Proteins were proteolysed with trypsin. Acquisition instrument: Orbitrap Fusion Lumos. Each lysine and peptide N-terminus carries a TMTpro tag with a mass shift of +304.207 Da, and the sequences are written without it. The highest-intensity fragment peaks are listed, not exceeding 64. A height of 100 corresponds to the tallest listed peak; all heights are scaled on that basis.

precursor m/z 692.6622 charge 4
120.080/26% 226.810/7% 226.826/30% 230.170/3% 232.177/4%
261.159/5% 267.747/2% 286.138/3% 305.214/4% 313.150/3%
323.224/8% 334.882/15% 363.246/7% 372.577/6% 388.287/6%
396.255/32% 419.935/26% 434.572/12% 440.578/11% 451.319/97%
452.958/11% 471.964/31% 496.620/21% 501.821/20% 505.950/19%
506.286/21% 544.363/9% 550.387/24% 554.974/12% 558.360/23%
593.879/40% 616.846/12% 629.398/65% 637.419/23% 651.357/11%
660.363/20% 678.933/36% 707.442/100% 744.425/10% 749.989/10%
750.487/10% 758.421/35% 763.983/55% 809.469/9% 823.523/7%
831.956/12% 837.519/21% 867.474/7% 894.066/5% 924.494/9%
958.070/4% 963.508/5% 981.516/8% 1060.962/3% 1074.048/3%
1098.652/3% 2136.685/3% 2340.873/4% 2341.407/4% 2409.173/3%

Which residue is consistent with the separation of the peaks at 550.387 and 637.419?
The gap comes to 87.032. The residue that fits is serine (S), residue mass 87.032.

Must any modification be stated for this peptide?
The answer is no.

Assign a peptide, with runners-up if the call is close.
- KHQIAAVGLFLGDGDSVK (confident)

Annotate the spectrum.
[(451.32, "y1"), (550.39, "y2"), (637.42, "y3"), (809.47, "y5"), (924.49, "y6"), (981.52, "y7"), (501.82, "b3^2"), (334.88, "b3^3"), (558.36, "b4^2"), (372.58, "b4^3"), (593.88, "b5^2"), (396.26, "b5^3"), (629.40, "b6^2"), (419.94, "b6^3"), (678.93, "b7^2"), (452.96, "b7^3"), (707.44, "b8^2"), (471.96, "b8^3"), (763.98, "b9^2"), (837.52, "b10^2"), (894.07, "b11^2"), (963.51, "y7-H2O"), (261.16, "LF internal"), (286.14, "LGD internal"), (120.08, "immonium F"), (305.21, "intact tag")]

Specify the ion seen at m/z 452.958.
That peak, m/z 452.958, is b7^3: the first 7 residues (KHQIAAV), charge 3+.

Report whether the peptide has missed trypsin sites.
1; cleavage was missed after K1.

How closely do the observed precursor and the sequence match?
Using the theoretical m/z of 692.6626, one obtains an error of -0.6 ppm.